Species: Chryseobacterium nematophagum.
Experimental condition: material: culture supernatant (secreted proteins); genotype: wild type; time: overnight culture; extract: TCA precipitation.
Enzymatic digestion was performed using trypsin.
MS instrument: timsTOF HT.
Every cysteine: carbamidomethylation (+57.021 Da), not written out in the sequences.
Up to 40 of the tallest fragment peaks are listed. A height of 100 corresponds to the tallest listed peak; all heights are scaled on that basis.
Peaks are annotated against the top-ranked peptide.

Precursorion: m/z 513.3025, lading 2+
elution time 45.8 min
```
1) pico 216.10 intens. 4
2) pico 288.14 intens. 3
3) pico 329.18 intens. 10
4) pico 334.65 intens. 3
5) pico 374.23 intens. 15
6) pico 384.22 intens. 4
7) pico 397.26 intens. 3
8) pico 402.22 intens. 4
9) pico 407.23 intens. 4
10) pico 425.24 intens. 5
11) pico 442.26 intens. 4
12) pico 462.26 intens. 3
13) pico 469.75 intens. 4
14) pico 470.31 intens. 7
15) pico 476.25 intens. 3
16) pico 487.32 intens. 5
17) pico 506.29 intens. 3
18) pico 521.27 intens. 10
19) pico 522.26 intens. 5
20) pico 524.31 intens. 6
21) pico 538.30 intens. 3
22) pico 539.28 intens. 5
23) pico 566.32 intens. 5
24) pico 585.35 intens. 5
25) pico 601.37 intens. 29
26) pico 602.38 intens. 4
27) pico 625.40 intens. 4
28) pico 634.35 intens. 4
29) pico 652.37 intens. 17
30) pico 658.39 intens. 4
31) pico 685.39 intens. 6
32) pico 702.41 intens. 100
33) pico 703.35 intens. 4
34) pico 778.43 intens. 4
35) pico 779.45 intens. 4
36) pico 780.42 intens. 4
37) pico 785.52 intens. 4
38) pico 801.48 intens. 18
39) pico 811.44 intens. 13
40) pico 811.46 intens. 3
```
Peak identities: 487.32 y4, 601.37 y5 +N, 702.41 y6 +T, 801.48 y7 +V, 425.24 b4, 539.28 b5 +N, 652.37 b6 +L, 685.39 y6-17, 407.23 b4-18, 521.27 b5-18, 522.26 b5-17, 634.35 b6-18, 216.10 int(TN), 329.18 int(TNL), 442.26 int(TNLI)
Candidate: (-17.03)-QIVTNLINK, probability 0.99
Formula: C46H80N12O14
Theoretical neutral mass: 1024.5917 Da
Share of listed intensity explained: 65%
Bond coverage: 5 of 8
Protein: T9SS C-terminal target domain-containing protein (D1632_15930, A0A3M7L8W7)
Position in protein: 397-405
Precursor neutral mass: 1024.590 Da